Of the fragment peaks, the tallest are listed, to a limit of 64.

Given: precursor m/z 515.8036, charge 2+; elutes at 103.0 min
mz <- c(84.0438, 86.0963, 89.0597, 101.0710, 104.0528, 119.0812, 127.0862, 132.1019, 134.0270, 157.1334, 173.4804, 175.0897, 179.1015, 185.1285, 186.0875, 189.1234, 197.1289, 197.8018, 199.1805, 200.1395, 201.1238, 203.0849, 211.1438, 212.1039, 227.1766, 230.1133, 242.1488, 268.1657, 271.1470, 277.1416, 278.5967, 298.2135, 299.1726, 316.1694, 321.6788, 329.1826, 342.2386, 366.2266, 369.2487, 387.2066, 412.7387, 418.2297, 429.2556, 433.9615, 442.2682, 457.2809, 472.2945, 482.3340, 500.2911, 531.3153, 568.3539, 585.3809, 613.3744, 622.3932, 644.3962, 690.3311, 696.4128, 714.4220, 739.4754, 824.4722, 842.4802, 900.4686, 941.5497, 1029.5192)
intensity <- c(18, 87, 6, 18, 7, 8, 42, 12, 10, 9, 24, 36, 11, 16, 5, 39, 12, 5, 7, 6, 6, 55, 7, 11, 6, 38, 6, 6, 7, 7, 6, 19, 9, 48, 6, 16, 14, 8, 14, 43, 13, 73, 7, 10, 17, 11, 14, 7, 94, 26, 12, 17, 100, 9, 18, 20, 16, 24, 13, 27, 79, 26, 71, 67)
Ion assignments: 613.37 b6 | 500.29 b5 | 86.10 imm L/I | 842.48 b8 | 418.23 y4 | 941.55 b9 | 203.08 b2 | 316.17 b3 | 387.21 b4 | 189.12 y2 | 230.11 internal TQ | 175.09 a2 | 824.47 b8-H2O | 531.32 y5 | 714.42 b7 | 298.21 internal LAL | 644.40 y6 | 101.07 imm Q | 84.04 imm Q-NH3 | 442.27 internal LTQV | 585.38 a6 | 329.18 internal TQV | 185.13 internal LA | 696.41 b7-H2O | 472.29 a5 | 212.10 internal TQ-H2O | 157.13 internal LA-CO | 299.17 y3-H2O | 199.18 internal LL-CO | 429.26 internal MLAL | 104.05 imm M | 227.18 internal LL
Peptide candidates:
1) AMLALLTQVA | confident, 99%
Modifications: none; Theoretical neutral mass: 1029.5893 Da; Precursor error: +3.3 ppm; Matched intensity: 72%; Bond coverage: 8 of 9; Organism: Homo sapiens

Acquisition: This sample is of Homo sapiens origin. Conditions of this sample: run type: fraction series; strain: SK-N-MC expressing HLA-A*02:01; material: cells; health: Ewing sarcoma; treatment: untreated; extract: HLA class I peptides (bb7.2 immunoprecipitation); fraction: 8. There was no protease digestion in this experiment. Data were collected on Orbitrap Fusion.